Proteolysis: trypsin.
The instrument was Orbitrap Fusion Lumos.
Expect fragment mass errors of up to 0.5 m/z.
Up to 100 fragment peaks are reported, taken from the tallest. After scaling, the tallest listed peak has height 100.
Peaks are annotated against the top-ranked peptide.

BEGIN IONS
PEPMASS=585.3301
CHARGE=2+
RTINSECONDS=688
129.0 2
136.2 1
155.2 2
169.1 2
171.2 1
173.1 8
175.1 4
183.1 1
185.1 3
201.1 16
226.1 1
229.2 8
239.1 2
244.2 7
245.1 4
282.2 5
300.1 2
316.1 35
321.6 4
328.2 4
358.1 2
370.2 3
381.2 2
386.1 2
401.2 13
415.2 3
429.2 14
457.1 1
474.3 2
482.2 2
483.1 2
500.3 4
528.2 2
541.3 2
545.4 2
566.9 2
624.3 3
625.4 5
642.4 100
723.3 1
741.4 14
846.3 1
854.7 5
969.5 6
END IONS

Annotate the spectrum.
175.1 is y1, 474.3 is y4, 545.4 is y5, 642.4 is y6, 321.6 is y6++, 741.4 is y7, 969.5 is y9, 201.1 is b2, 316.1 is b3, 429.2 is b4, 244.2 is y2-H2O, 624.3 is y6-H2O, 183.1 is b2-H2O, 173.1 is a2, 401.2 is a4, 500.3 is a5

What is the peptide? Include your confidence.
AEDLVPALVSR (confident)

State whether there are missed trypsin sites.
Zero missed sites.

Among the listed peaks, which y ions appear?
y1, y4, y5, y6, y7 and y9.